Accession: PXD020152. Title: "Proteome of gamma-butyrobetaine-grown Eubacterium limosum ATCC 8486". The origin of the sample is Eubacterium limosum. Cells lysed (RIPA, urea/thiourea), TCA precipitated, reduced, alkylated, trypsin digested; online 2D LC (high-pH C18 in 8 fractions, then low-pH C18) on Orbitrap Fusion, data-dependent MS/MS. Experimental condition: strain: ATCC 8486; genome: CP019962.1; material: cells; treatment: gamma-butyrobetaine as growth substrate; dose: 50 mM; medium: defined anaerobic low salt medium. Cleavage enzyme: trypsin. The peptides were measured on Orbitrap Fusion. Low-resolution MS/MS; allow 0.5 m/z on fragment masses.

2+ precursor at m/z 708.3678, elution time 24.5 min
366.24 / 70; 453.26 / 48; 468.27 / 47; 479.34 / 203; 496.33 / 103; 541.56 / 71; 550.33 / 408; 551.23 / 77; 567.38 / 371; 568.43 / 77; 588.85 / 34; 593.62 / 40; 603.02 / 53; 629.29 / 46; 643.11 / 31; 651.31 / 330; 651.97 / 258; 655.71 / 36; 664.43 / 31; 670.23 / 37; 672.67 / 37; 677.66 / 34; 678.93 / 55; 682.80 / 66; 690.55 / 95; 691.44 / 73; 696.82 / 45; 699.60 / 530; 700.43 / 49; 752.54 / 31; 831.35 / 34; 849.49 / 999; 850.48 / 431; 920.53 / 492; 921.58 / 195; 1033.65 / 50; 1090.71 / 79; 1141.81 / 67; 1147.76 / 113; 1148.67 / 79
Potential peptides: {"NPGGGLAPTGGYVAGK": "99%"}
Mass error: +0.4 ppm; Cleavages seen: 7 of 15; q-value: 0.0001; Order not fixed by the main ion series: N1-P2, T9-K16
Peak assignments:
752.54  y8
849.49  y9
920.53  y10
1033.65  y11
1090.71  y12
1147.76  y13
603.02  y14++
496.33  b6
567.38  b7
664.43  b8
366.24  b5-NH3
479.34  b6-NH3
550.33  b7-NH3
468.27  a6
651.31  y7 or y15++
699.60  precursor-H2O++
551.23  b7-NH3 isotope
568.43  b7 isotope
850.48  y9 isotope
921.58  y10 isotope
1148.67  y13 isotope